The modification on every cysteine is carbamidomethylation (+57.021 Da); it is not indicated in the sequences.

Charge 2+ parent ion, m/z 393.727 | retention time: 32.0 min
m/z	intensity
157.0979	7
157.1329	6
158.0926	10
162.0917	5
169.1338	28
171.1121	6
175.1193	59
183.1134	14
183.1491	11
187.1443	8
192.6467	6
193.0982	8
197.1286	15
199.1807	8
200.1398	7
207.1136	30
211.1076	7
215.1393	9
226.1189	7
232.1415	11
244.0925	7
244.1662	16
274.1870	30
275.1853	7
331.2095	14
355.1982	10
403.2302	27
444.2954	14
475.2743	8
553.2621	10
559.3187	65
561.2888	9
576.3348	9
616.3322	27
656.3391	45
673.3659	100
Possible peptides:
1) INGVEVR	medium
2) IGGDAVVR	very low
Neutral mass: 785.439 Da
Assignments for the leading candidate:
internal GV 157.0979
y1-NH3 158.0926
y1 175.1193
a2 200.1398
b2-NH3 211.1076
y2 274.1870
y3 403.2302
y5 559.3187
y6-NH3 656.3391
y6 673.3659

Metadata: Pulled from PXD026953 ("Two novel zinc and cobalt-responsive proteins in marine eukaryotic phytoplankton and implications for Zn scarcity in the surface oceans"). Sample details: organism: Thalassiosira pseudonana; strain: CCMP1335; material: whole cells; treatment: cobalt added (no zinc); time: log phase; medium: EDTA-buffered trace metal seawater medium. Cleaved with trypsin. The measurements were made on Q Exactive.